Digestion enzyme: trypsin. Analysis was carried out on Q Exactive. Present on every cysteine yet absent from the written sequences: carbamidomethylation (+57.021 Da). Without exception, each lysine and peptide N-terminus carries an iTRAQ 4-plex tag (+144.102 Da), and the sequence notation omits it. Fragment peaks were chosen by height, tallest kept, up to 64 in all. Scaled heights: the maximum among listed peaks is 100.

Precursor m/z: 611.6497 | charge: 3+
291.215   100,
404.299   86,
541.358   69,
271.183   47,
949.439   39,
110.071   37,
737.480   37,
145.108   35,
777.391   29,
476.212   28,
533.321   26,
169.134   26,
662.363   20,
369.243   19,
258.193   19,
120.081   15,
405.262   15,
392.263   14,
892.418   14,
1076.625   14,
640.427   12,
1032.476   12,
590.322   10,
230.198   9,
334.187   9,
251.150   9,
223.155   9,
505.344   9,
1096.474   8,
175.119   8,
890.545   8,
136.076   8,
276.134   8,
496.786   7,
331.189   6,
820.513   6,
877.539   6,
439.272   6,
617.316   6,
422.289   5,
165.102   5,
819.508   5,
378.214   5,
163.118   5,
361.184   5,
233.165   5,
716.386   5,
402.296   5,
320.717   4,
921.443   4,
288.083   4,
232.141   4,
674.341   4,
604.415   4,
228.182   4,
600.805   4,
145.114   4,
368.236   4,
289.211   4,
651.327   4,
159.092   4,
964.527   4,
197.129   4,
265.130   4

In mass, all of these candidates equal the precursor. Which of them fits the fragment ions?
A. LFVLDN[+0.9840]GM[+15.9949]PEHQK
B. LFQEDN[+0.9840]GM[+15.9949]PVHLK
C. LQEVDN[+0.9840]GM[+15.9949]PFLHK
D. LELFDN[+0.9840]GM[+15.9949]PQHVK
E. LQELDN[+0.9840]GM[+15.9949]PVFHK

Option B: LFQEDN[+0.9840]GM[+15.9949]PVHLK. Matching the b and y ions to the spectrum gives 3 for A, 16 for B, 4 for C, 2 for D and 2 for E.

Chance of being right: 0.99
Peak assignments: 291.215 (y1), 404.299 (y2), 541.358 (y3), 271.183 (y3^2+), 640.427 (y4), 320.717 (y4^2+), 737.480 (y5), 369.243 (y5^2+), 258.193 (b1), 405.262 (b2), 533.321 (b3), 662.363 (b4), 777.391 (b5), 892.418 (b6), 949.439 (b7), 1096.474 (b8), 820.513 (y6-64), 877.539 (y7-64), 1032.476 (b8-64), 230.198 (a1), 921.443 (a7), 590.322 (parent-64^3+), 169.134 (int(PV-28)), 197.129 (int(PV)), 223.155 (int(HL-28)), 251.150 (int(HL)), 276.134 (int(FQ)), 288.083 (int(DN[+0.9840]G)), 334.187 (int(PVH)), 110.071 (H immonium), 120.081 (F immonium), 145.108 (whole tag)